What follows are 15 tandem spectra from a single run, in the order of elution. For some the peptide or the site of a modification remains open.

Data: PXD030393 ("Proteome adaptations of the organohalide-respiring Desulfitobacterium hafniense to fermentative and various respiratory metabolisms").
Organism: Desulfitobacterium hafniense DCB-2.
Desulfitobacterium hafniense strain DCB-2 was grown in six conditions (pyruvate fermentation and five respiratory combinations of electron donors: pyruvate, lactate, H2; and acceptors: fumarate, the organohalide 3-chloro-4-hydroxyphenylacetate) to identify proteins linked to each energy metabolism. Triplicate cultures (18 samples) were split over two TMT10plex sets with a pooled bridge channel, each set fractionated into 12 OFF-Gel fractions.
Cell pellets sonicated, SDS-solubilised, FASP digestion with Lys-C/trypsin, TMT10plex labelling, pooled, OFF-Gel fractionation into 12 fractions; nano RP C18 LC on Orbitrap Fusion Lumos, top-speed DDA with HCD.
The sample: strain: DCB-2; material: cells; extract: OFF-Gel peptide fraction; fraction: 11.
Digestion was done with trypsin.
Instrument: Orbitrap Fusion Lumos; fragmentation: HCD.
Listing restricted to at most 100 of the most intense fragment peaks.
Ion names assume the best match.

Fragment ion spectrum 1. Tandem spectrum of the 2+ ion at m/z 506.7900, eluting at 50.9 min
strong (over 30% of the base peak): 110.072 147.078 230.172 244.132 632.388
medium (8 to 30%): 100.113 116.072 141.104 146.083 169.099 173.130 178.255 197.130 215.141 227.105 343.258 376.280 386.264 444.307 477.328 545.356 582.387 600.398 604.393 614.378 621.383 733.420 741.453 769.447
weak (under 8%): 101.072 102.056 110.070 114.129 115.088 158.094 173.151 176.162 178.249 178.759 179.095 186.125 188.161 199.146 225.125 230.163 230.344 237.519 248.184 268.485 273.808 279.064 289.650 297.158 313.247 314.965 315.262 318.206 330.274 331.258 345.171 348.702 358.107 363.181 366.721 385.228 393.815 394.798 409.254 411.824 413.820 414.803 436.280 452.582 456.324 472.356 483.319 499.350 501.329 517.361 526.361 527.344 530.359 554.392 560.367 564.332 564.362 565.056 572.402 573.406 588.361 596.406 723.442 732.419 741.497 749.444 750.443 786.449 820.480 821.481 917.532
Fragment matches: 147.078 y1 +Q | 244.132 y2 +P | 343.258 b1 +[TMT6plex]-L | 444.307 b2 +T | 545.356 b3 +T | 632.388 b4 +S | 769.447 b5 +H | 385.228 b5^2 | 227.105 y2-NH3 | 363.181 y3-H2O | 527.344 b3-H2O | 614.378 b4-H2O | 315.262 a1 | 517.361 a3 | 604.393 a4 | 741.453 a5 | 101.072 Q immonium | 110.072 H immonium | 230.172 tag ion
Proposed sequence: [TMT6plex]-LTTSHPQ
Conf.: 95%
Calculated mass: 1011.5552 Da
Backbone bonds with an ion: 6 of 6
Source protein: Putative cell wall binding repeat 2-containing protein (Dhaf_4483, B8FWI6)

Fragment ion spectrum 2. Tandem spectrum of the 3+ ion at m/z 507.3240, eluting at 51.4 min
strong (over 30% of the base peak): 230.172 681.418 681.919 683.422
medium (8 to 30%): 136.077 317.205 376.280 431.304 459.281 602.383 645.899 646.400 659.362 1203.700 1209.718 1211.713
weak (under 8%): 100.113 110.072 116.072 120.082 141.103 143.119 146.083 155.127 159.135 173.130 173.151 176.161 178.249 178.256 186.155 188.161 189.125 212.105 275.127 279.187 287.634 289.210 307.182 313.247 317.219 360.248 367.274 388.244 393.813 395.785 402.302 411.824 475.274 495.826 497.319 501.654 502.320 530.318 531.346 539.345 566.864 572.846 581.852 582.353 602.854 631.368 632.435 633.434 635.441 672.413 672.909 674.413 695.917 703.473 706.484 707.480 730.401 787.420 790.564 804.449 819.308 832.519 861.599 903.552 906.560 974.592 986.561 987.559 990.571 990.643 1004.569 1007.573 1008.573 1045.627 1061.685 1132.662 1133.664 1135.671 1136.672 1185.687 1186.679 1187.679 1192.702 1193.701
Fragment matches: 376.280 y1 +K[TMT6plex] | 367.274 y2^2 +K[TMT6plex] | 790.564 y3 +G | 395.785 y3^2 | 861.599 y4 +A | 431.304 y4^2 | 990.643 y5 +E | 495.826 y5^2 | 1061.685 y6 +A | 531.346 y6^2 | 566.864 y7^2 +A | 602.383 y8^2 +A | 317.205 b1 +[TMT6plex]-S | 388.244 b2 +A | 459.281 b3 +A | 530.318 b4 +A | 659.362 b5 +E | 730.401 b6 +A | 787.420 b7 +G | 572.846 b8^2 +K[TMT6plex] | 289.210 a1 | 360.248 a2 | 502.320 a4 | 631.368 a5 | 230.172 tag ion
Proposed sequence: [TMT6plex]-SAAAEAGK[TMT6plex]K[TMT6plex]
Conf.: 99%
Calculated mass: 1518.9338 Da
Backbone bonds with an ion: 8 of 8
Source protein: Basic membrane lipoprotein (Dhaf_2259, B8FSS9)

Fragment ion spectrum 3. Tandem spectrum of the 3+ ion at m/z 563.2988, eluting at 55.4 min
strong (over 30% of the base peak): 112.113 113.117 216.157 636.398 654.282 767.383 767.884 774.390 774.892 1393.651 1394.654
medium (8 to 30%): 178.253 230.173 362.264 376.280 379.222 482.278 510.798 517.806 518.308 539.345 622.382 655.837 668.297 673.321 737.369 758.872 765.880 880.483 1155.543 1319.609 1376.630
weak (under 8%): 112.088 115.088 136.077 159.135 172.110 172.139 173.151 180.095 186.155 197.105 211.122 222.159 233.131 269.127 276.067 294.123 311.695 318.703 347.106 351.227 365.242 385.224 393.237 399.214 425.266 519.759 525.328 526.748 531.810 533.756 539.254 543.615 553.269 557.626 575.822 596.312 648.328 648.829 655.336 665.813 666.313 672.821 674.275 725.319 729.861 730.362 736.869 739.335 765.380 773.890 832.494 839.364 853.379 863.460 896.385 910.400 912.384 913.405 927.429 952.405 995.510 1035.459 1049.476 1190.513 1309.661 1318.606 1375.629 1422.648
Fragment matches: 376.280 y1 +K[TMT6plex] | 539.345 y2 +Y | 636.398 y3 +P | 318.703 y3^2 | 425.266 y5^2 +GR | 510.798 y7^2 +GN | 648.328 y9^2 +C[Carbamidomethyl]D | 393.237 b1 +[TMT6plex]-Y | 553.269 b2 +C[Carbamidomethyl] | 668.297 b3 +D | 725.319 b4 +G | 839.364 b5 +N | 896.385 b6 +G | 526.748 b7^2 +R | 832.494 y5-NH3 | 1035.459 b7-NH3 | 365.242 a1 | 557.626 parent-NH3^3 | 112.088 R-NH3 immonium | 136.077 Y immonium | 230.173 tag ion | 648.829 y9^2+i
Proposed sequence: [TMT6plex]-YC[Carbamidomethyl]DGNGRPYK[TMT6plex]
Conf.: 75%

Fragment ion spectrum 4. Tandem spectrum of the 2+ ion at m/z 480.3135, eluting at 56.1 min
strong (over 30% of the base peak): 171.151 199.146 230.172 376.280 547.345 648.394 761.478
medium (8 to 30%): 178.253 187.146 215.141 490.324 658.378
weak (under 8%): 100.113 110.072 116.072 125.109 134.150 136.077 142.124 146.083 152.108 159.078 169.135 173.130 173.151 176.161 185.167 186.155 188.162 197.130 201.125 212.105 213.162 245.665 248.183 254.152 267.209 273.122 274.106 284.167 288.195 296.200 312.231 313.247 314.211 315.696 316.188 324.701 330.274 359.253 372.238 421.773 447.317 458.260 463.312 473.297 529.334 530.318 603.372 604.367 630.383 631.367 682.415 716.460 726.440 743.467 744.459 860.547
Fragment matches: 376.280 y1 +K[TMT6plex] | 490.324 y2 +N | 547.345 y3 +G | 648.394 y4 +T | 324.701 y4^2 | 761.478 y5 +L | 860.547 y6 +V | 199.146 b2 +VV | 312.231 b3 +L | 359.253 y1-NH3 | 473.297 y2-NH3 | 529.334 y3-H2O | 530.318 y3-NH3 | 630.383 y4-H2O | 631.367 y4-NH3 | 315.696 y4-H2O^2 | 316.188 y4-NH3^2 | 743.467 y5-H2O | 744.459 y5-NH3 | 372.238 y5-H2O^2 | 421.773 y6-H2O^2 | 171.151 a2 | 159.078 internal-TG | 185.167 internal-VL-CO | 187.146 internal-LT-CO | 197.130 internal-LT-H2O | 213.162 internal-VL | 215.141 internal-LT | 273.122 internal-TGN | 296.200 internal-VLT-H2O | 314.211 internal-VLT | 230.172 tag ion
Proposed sequence: VVLTGNK[TMT6plex]
Conf.: 99%
Calculated mass: 958.6014 Da
Backbone bonds with an ion: 6 of 6
Source protein: Large ribosomal subunit protein uL13 (rplM, B8FW04)

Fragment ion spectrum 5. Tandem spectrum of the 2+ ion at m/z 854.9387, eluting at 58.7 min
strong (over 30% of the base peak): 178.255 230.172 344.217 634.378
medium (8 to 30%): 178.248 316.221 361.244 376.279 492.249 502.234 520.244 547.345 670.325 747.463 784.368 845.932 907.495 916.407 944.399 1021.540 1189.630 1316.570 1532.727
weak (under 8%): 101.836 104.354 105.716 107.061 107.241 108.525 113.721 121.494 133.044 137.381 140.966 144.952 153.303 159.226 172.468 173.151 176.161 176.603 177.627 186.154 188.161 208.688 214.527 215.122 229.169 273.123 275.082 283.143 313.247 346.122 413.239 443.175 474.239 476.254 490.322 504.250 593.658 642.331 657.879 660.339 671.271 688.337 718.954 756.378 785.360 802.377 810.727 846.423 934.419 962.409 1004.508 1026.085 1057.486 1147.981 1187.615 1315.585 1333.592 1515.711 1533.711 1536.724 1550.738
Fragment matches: 376.279 y1 +K[TMT6plex] | 490.322 y2 +N | 547.345 y3 +G | 634.378 y4 +S | 747.463 y5 +I | 907.495 y6 +C[Carbamidomethyl] | 1021.540 y7 +N | 344.217 b1 +[TMT6plex]-N | 504.250 b2 +C[Carbamidomethyl] | 688.337 b4 +P[Oxidation]A | 802.377 b5 +N | 962.409 b6 +C[Carbamidomethyl] | 1333.592 b10 | 1004.508 y7-NH3 | 1187.615 y9-H2O | 670.325 b4-H2O | 784.368 b5-H2O | 785.360 b5-NH3 | 944.399 b6-H2O | 1057.486 b7-H2O | 1315.585 b10-H2O | 1316.570 b10-NH3 | 316.221 a1 | 476.254 a2 | 660.339 a4 | 934.419 a6 | 845.932 parent-H2O^2 | 846.423 parent-NH3^2 | 346.122 internal-ANC[Carbamidomethyl] | 133.044 C(cam) immonium | 230.172 tag ion
Proposed sequence: [TMT6plex]-NC[Carbamidomethyl]P[Oxidation]ANC[Carbamidomethyl]ISGNK[TMT6plex]
Conf.: 70%

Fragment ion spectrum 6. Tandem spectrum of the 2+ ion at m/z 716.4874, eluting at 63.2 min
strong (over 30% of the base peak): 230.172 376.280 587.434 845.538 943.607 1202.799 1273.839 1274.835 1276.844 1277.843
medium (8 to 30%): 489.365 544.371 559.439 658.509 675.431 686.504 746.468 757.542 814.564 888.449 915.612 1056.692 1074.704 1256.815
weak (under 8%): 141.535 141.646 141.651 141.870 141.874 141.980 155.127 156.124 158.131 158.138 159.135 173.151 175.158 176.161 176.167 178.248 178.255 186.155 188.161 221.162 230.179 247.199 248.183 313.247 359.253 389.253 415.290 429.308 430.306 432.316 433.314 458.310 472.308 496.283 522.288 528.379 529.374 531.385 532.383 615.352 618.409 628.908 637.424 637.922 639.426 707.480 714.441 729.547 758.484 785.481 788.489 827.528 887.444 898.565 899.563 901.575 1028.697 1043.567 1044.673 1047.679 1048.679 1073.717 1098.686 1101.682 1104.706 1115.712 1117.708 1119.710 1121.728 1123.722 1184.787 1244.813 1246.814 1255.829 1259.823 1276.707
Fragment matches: 376.280 y1 +K[TMT6plex] | 489.365 y2 +I | 618.409 y3 +E | 675.431 y4 +G | 746.468 y5 +A | 845.538 y6 +V | 587.434 b1 +[TMT6plex]-K[TMT6plex] | 686.504 b2 +V | 757.542 b3 +A | 814.564 b4 +G | 943.607 b5 +E | 472.308 b5^2 | 1056.692 b6 +I | 359.253 y1-NH3 | 827.528 y6-H2O | 559.439 a1 | 658.509 a2 | 729.547 a3 | 915.612 a5 | 1028.697 a6 | 707.480 parent-H2O^2 | 230.172 tag ion
Proposed sequence: [TMT6plex]-K[TMT6plex]VAGEIK[TMT6plex]
Conf.: 99%
Calculated mass: 1430.9429 Da
Backbone bonds with an ion: 6 of 6
Source protein: 3-oxoacyl-[acyl-carrier-protein] synthase 2 (Dhaf_3814, B8FRS0)

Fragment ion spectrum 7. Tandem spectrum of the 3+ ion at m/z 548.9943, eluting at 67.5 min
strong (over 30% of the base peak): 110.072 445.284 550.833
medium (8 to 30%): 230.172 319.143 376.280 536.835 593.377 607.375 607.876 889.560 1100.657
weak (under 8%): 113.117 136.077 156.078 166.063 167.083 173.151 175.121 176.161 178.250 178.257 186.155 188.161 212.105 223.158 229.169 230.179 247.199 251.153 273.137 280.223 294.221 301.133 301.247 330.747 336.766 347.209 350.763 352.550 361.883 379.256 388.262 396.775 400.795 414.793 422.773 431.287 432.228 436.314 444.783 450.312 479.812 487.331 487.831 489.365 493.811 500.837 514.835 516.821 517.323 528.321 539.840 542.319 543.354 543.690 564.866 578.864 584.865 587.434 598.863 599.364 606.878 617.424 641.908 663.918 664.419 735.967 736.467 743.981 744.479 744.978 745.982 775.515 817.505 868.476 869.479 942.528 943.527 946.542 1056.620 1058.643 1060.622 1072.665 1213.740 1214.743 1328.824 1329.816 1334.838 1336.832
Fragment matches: 319.143 y2 +HY | 432.228 y3 +I | 587.434 b1 +[TMT6plex]-K[TMT6plex] | 294.221 b1^2 | 775.515 b3 +TS | 388.262 b3^2 | 889.560 b4 +N | 445.284 b4^2 | 493.811 b5^2 +P | 1100.657 b6 +N | 550.833 b6^2 | 1213.740 b7 +I | 607.375 b7^2 | 663.918 b8^2 +I | 301.133 y2-H2O | 379.256 b3-H2O^2 | 542.319 b6-NH3^2 | 598.863 b7-NH3^2 | 1072.665 a6 | 212.105 internal-NP | 223.158 internal-IH-CO | 251.153 internal-IH | 110.072 H immonium | 136.077 Y immonium | 230.172 tag ion | 599.364 b7-NH3^2+i | 607.876 b7^2+i | 664.419 b8^2+i | 1214.743 b7+i
Proposed sequence: [TMT6plex]-K[TMT6plex]TSNPNIIHY
Conf.: 98%
Calculated mass: 1643.9401 Da
Backbone bonds with an ion: 7 of 9
Source protein: HTH OST-type domain-containing protein (Dhaf_2652, B8FW66)

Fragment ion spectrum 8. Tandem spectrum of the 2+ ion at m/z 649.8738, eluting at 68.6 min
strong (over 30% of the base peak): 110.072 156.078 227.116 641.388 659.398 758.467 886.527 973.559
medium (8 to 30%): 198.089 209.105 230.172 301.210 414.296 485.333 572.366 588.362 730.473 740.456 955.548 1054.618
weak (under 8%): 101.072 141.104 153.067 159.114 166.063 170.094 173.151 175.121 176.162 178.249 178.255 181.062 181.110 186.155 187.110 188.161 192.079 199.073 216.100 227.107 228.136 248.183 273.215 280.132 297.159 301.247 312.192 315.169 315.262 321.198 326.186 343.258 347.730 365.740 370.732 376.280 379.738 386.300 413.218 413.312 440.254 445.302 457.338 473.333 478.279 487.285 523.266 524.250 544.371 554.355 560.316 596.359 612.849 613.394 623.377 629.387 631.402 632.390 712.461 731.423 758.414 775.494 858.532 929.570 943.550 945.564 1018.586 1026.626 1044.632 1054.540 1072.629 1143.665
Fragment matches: 156.078 y1 +H | 227.116 y2 +A | 326.186 y3 +V | 413.218 y4 +S | 301.210 b1 +[TMT6plex]-A | 414.296 b2 +I | 485.333 b3 +A | 572.366 b4 +S | 659.398 b5 +S | 758.467 b6 +V | 886.527 b7 +Q | 973.559 b8 +S | 1072.629 b9 +V | 1143.665 b10 +A | 209.105 y2-H2O | 523.266 y5-H2O | 524.250 y5-NH3 | 554.355 b4-H2O | 641.388 b5-H2O | 740.456 b6-H2O | 955.548 b8-H2O | 1054.618 b9-H2O | 273.215 a1 | 386.300 a2 | 457.338 a3 | 544.371 a4 | 631.402 a5 | 730.473 a6 | 858.532 a7 | 945.564 a8 | 1044.632 a9 | 159.114 internal-SV-CO | 187.110 internal-SV | 198.089 internal-QS-H2O | 216.100 internal-QS | 228.136 internal-VQ | 297.159 internal-SVQ-H2O | 315.169 internal-SVQ | 101.072 Q immonium | 110.072 H immonium | 230.172 tag ion
Proposed sequence: [TMT6plex]-AIASSVQSVAH
Conf.: 99%
Calculated mass: 1297.7193 Da
Backbone bonds with an ion: 10 of 10
Source protein: FMN-binding domain protein (Dhaf_0738, B8FW16)

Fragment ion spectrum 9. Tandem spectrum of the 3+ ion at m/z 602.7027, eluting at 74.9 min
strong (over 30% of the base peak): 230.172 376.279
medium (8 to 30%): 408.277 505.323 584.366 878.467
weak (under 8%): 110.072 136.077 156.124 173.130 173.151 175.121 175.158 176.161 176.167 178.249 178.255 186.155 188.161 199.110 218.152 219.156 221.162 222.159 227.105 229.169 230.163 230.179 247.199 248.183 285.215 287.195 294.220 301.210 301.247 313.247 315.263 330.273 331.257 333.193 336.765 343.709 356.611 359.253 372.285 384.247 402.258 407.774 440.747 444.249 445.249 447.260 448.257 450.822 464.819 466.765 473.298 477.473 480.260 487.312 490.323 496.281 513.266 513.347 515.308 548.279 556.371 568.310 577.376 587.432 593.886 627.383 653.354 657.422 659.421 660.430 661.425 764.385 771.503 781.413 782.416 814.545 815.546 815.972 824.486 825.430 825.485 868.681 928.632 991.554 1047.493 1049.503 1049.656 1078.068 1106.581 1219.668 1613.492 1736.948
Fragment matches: 376.279 y1 +K[TMT6plex] | 490.323 y2 +N | 653.354 y3 +M[Dioxidation] | 781.413 y4 +Q | 878.467 y5 +P | 991.554 y6 +L | 496.281 y6^2 | 1106.581 y7 +D | 1219.668 y8 +I | 587.432 b1 +[TMT6plex]-K[TMT6plex] | 294.220 b1^2 | 815.546 b3 +ID | 408.277 b3^2 | 928.632 b4 +L | 464.819 b4^2 | 513.347 b5^2 +P | 577.376 b6^2 +Q | 359.253 y1-NH3 | 473.298 y2-NH3 | 764.385 y4-NH3 | 230.172 tag ion
Proposed sequence: [TMT6plex]-K[TMT6plex]IDLPQM[Dioxidation]NK[TMT6plex]
Conf.: 90%
Calculated mass: 1805.0689 Da
Backbone bonds with an ion: 8 of 8
Source protein: Coenzyme A biosynthesis bifunctional protein CoaBC (coaBC, B8FSC0)

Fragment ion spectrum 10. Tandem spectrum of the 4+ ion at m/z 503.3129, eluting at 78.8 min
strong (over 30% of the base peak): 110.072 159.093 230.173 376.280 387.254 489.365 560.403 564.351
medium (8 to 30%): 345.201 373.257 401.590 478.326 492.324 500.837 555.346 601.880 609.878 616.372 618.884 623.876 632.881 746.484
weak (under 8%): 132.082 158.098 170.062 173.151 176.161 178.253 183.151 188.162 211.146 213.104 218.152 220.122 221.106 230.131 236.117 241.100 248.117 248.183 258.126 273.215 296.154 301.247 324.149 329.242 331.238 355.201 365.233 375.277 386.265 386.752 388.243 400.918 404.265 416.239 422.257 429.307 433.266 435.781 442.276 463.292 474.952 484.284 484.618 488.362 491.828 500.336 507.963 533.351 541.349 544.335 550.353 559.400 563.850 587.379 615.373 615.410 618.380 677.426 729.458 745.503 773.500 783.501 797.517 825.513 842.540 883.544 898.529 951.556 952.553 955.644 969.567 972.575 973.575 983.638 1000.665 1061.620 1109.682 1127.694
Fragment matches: none
Proposed sequence: no confident match

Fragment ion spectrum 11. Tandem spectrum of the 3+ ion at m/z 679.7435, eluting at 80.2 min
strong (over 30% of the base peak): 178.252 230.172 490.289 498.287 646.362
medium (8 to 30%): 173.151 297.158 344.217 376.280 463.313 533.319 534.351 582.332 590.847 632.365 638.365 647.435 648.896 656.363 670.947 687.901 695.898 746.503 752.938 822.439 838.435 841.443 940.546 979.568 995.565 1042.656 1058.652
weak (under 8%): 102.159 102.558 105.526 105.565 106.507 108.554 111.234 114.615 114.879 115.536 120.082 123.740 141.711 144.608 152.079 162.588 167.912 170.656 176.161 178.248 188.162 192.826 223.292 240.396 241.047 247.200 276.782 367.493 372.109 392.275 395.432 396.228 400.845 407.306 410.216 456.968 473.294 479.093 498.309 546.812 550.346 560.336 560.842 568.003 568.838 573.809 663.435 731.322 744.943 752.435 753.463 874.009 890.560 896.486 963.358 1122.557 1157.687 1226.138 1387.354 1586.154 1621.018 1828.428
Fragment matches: none
Proposed sequence: unidentified

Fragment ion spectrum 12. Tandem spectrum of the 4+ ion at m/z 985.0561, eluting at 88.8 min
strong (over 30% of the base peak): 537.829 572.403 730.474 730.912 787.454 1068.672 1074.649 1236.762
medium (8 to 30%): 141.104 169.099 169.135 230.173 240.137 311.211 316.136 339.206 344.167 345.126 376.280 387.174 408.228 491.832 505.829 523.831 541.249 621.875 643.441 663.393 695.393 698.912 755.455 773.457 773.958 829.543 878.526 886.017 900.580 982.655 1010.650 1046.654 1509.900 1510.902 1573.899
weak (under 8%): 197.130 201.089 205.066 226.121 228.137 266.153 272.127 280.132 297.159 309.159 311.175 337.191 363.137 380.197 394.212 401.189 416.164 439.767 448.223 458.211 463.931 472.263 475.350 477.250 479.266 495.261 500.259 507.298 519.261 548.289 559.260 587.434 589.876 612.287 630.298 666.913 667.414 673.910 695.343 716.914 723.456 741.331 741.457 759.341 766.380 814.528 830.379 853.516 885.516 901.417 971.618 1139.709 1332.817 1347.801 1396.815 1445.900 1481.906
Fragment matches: 376.280 y1 +K[TMT6plex] | 475.350 y2 +V | 572.403 y3 +P | 643.441 y4 +A | 730.474 y5 +S | 829.543 y6 +V | 900.580 y7 +A | 971.618 y8 +A | 1068.672 y9 +P | 1139.709 y10 +A | 1236.762 y11 +P | 587.434 b1 +[TMT6plex]-K[TMT6plex] | 695.393 b9^2 | 730.912 b10^2 +A | 1573.899 b11 +L | 787.454 b11^2 | 885.516 b13^2 +PV | 1347.801 y12-NH3 | 673.910 y12-H2O^2 | 240.137 internal-APA | 266.153 internal-PAP | 272.127 internal-AEA | 297.159 internal-QPA | 311.175 internal-APAA | 316.136 internal-SMP | 337.191 internal-PAPA | 339.206 internal-PAAV | 344.167 internal-PVM[Oxidation] | 363.137 internal-M[Oxidation]GGT | 394.212 internal-QPAP | 401.189 internal-PVM[Oxidation]G | 408.228 internal-PAPAA | 458.211 internal-PVM[Oxidation]GG | 507.298 internal-PAPAAV | 559.260 internal-PVM[Oxidation]GGT | 230.173 tag ion | 886.017 b13^2+i
Proposed sequence: [TMT6plex]-K[TMT6plex]GSMPVPAM[Dioxidation]ALPVM[Oxidation]GGTAEAAVQPAPAAVSAPVK[TMT6plex]
Conf.: 20%
Alternatives: [TMT6plex]-K[TMT6plex]GSM[Dioxidation]PVPAMALPVM[Oxidation]GGTAEAAVQPAPAAVSAPVK[TMT6plex], 20%
Positional isomers that this scan does not fully resolve.

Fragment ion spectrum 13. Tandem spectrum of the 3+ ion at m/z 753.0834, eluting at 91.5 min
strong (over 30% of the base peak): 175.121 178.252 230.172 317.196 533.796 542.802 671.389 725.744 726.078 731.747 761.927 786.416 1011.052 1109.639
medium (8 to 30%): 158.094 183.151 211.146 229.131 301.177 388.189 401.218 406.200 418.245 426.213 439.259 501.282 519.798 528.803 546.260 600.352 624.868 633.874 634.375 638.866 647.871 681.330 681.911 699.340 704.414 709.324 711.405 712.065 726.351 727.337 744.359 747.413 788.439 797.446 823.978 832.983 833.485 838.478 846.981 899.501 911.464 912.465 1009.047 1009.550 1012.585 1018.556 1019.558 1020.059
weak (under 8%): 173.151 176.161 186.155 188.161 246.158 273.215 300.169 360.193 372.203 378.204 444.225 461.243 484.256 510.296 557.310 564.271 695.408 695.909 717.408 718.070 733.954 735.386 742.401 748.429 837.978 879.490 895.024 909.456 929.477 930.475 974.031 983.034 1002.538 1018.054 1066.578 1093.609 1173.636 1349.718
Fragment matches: none
Proposed sequence: unknown

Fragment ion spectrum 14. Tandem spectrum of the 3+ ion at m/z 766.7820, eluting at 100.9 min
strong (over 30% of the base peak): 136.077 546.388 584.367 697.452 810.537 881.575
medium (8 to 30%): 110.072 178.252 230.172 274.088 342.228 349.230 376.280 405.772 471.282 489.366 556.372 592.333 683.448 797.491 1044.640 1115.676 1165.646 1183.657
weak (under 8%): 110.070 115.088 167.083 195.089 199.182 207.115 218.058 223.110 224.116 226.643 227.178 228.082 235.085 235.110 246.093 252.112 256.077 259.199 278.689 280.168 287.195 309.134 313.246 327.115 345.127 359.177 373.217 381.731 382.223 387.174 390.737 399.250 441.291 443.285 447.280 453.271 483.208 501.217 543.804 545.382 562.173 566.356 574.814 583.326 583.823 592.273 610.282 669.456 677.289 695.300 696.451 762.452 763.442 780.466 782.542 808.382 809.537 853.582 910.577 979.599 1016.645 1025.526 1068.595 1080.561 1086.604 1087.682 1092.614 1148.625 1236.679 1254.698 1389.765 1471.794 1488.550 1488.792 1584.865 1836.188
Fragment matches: 376.280 y1 +K[TMT6plex] | 489.366 y2 +L | 546.388 y3 +G | 683.448 y4 +H | 342.228 y4^2 | 797.491 y5 +N | 399.250 y5^2 | 910.577 y6 +I | 1183.657 y8 +P[Oxidation]C[Carbamidomethyl] | 592.333 y8^2 | 1254.698 y9 +A | 1488.792 y11 +AY | 287.195 b1 +[TMT6plex]-G | 471.282 b3 +PS | 584.367 b4 +I | 697.452 b5 +I | 810.537 b6 +I | 881.575 b7 +A | 1044.640 b8 +Y | 1115.676 b9 +A | 780.466 y5-NH3 | 390.737 y5-NH3^2 | 447.280 y6-NH3^2 | 583.823 y8-NH3^2 | 1584.865 y12-NH3 | 453.271 b3-H2O | 566.356 b4-H2O | 259.199 a1 | 443.285 a3 | 556.372 a4 | 669.456 a5 | 782.542 a6 | 853.582 a7 | 1016.645 a8 | 1087.682 a9 | 195.089 internal-HG | 199.182 internal-II-CO | 207.115 internal-AY-CO | 224.116 internal-NH-CO | 227.178 internal-II | 235.110 internal-AY | 246.093 internal-P[Oxidation]C[Carbamidomethyl]-CO | 252.112 internal-NH | 274.088 internal-P[Oxidation]C[Carbamidomethyl] | 309.134 internal-NHG | 345.127 internal-AP[Oxidation]C[Carbamidomethyl] | 387.174 internal-P[Oxidation]C[Carbamidomethyl]I | 501.217 internal-P[Oxidation]C[Carbamidomethyl]IN | 695.300 internal-P[Oxidation]C[Carbamidomethyl]INHG | 110.072 H immonium | 136.077 Y immonium | 230.172 tag ion
Proposed sequence: [TMT6plex]-GPSIIIAYAP[Oxidation]C[Carbamidomethyl]INHGLK[TMT6plex]
Conf.: 65%

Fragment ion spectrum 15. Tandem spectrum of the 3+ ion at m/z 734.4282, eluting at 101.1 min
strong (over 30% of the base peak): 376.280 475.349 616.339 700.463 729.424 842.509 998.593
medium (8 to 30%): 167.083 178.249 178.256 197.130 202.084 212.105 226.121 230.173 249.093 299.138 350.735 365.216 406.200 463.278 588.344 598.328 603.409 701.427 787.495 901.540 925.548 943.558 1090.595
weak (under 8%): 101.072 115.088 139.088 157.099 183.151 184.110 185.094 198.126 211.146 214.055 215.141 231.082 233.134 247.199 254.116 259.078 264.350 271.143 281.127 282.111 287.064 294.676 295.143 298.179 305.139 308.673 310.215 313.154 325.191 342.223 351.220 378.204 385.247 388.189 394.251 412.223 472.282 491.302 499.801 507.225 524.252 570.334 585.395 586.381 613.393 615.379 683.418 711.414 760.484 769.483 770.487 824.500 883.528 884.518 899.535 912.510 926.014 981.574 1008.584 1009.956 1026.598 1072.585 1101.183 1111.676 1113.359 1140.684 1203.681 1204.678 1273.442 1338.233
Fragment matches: 376.280 y1 +K[TMT6plex] | 475.349 y2 +V | 603.409 y3 +Q | 700.463 y4 +P | 350.735 y4^2 | 787.495 y5 +S | 394.251 y5^2 | 901.540 y6 +N | 998.593 y7 +P | 499.801 y7^2 | 1111.676 y8 +L | 616.339 b3 +[TMT6plex]-C[Carbamidomethyl]P[Oxidation]L | 729.424 b4 +I | 842.509 b5 +I | 943.558 b6 +T | 1090.595 b7 +M[Oxidation] | 1203.681 b8 +L | 585.395 y3-H2O | 586.381 y3-NH3 | 342.223 y4-NH3^2 | 769.483 y5-H2O | 385.247 y5-H2O^2 | 883.528 y6-H2O | 884.518 y6-NH3 | 981.574 y7-NH3 | 598.328 b3-H2O | 711.414 b4-H2O | 824.500 b5-H2O | 925.548 b6-H2O | 1026.598 b7-CH4SO | 1072.585 b7-H2O | 588.344 a3 | 701.427 a4 | 157.099 internal-SP-CO | 167.083 internal-SP-H2O | 183.151 internal-LP-CO | 184.110 internal-PN-CO | 185.094 internal-SP | 197.130 internal-IT-H2O | 198.126 internal-PQ-CO | 202.084 internal-NS | 211.146 internal-LP | 212.105 internal-PN | 215.141 internal-IT | 226.121 internal-PQ | 231.082 internal-TM[Oxidation]-H2O | 249.093 internal-TM[Oxidation] | 281.127 internal-PNS-H2O | 295.143 internal-SPQ-H2O | 299.138 internal-PNS | 313.154 internal-SPQ | 325.191 internal-LPN | 412.223 internal-LPNS | 524.252 internal-PNSPQ | 101.072 Q immonium | 230.173 tag ion | 1204.678 b8+i
Proposed sequence: [TMT6plex]-C[Carbamidomethyl]P[Oxidation]LIITM[Oxidation]LPNSPQVK[TMT6plex]
Conf.: 75%